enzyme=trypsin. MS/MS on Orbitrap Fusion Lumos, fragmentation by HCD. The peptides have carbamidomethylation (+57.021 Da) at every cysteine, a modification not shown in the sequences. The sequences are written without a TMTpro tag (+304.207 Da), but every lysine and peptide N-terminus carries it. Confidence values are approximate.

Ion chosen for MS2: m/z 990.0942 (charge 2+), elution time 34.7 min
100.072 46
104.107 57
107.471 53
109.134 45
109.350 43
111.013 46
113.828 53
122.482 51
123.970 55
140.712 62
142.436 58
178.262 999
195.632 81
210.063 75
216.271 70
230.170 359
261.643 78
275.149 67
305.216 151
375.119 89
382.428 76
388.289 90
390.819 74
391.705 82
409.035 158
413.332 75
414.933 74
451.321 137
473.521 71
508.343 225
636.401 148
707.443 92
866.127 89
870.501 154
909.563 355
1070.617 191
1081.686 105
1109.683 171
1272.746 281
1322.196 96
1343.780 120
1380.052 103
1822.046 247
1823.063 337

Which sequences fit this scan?
GKDSLYAQGK
P(correct): 99%

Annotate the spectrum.
909.563: b3
1272.746: b6
508.343: y2
1070.617: y7
1109.683: b5
870.501: y5
305.216: intact tag
636.401: y3
451.321: y1
1343.780: b7
1081.686: a5
707.443: y4

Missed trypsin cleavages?
Total missed: 1 (after K2).

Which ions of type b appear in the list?
b3, b5, b6 and b7.